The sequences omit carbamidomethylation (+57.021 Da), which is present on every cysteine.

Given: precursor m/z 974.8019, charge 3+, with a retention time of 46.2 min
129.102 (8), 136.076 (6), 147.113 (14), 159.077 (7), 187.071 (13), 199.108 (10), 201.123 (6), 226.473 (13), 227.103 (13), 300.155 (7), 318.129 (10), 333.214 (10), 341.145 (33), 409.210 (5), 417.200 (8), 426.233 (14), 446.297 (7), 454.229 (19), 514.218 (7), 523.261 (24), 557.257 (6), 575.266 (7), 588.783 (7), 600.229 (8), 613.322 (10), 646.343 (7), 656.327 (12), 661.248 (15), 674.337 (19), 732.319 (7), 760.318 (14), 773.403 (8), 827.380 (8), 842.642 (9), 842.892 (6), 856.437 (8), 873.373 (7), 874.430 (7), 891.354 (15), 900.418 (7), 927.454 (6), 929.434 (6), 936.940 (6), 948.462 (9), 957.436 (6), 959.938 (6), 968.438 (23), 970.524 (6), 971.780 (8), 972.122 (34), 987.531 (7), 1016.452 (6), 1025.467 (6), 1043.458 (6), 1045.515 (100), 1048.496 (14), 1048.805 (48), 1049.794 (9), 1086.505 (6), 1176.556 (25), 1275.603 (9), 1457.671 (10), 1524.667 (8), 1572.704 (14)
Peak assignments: 147.11 is y1, 333.21 is y3, 446.30 is y4, 948.46 is y9, 1045.52 is y10, 523.26 is y10(2+), 1176.56 is y11, 588.78 is y11(2+), 968.44 is y18(2+), 318.13 is b3, 417.20 is b4, 575.27 is b6, 674.34 is b7, 773.40 is b8, 987.53 is b10, 129.10 is y1-H2O, 557.26 is b6-H2O, 656.33 is b7-H2O, 856.44 is b9-H2O, 646.34 is a7, 159.08 is internal TG, 187.07 is internal EG, 199.11 is internal PE-CO, 201.12 is internal VT, 227.10 is internal PE, 514.22 is internal PEGTE, 600.23 is internal PGDNTD, 661.25 is internal PEGTEM[+15.9949]
Peptide candidates:
1. TTDVTGVVTLPEGTEM[+15.9949]VMPGDNTDISVK: strong
Modified residues: oxidation on M16; Theoretical neutral mass: 2921.3886 Da; Precursor error: -1.6 ppm; Cleavages seen: 12 of 27; Precursor neutral mass: 2921.384 Da

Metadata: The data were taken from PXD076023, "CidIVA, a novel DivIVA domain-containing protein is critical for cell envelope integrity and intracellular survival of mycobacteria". The study examines the function of DivIVA-domain proteins of Mycobacterium smegmatis, here the interaction partners of Msm5083 in lipid biogenesis. Anti-FLAG immunoprecipitates from a strain expressing 3XFLAG-tagged Msm5083 and from a control strain carrying the empty 3XFLAG vector, both grown 12 h, were compared in four biological replicates each. The sample: organism: Mycobacterium smegmatis; material: cell lysate immunoprecipitate; treatment: anti-FLAG pull-down; time: 12 h growth. Digestion: trypsin. The peptide ions were fragmented by HCD; the mass spectrometer was orbitrap.